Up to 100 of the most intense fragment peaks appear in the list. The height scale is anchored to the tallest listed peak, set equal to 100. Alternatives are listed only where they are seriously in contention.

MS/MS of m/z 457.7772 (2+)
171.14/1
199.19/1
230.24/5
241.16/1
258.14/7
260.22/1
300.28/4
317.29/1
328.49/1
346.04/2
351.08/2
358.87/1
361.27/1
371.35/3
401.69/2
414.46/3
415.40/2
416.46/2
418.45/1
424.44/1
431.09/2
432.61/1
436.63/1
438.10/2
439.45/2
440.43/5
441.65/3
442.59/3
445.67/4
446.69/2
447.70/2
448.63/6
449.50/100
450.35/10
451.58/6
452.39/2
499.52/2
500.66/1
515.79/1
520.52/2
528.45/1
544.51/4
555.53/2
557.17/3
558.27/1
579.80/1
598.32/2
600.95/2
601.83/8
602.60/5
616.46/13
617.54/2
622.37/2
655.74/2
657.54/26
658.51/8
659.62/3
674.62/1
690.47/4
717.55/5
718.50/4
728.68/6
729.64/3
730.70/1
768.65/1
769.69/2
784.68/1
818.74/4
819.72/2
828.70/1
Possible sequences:
1. WALQVGLK (99%)
Modifications: none; Formula: C44H71N11O10; Calculated mass: 913.5385 Da; Precursor mass error: +1.4 ppm; Bonds covered: 4 of 7; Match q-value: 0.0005; Observed mass: 913.540 Da
Marked peaks: y(6) = 657.54; y(6)+i = 658.51; b(2) = 258.14; y(7) = 728.68; a(2) = 230.24; y(5) = 544.51; y(3)-NH3 = 300.28; b(3) = 371.35; y(7)+i = 729.64; b(4) = 499.52; b(4)+i = 500.66

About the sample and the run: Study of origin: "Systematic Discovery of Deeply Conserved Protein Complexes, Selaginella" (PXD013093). The sample material stems from Selaginella moellendorffii. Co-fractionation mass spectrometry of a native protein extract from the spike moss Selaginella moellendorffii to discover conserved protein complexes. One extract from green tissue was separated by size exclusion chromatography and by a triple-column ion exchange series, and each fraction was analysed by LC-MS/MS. Conditions of this sample: run type: fraction series; material: green tissue; extract: native protein extract, size exclusion chromatography; fraction: SEC fraction 20. Peptides were produced with trypsin as the protease. Instrument = Orbitrap Fusion Lumos. Fragment tolerance: 0.5 m/z.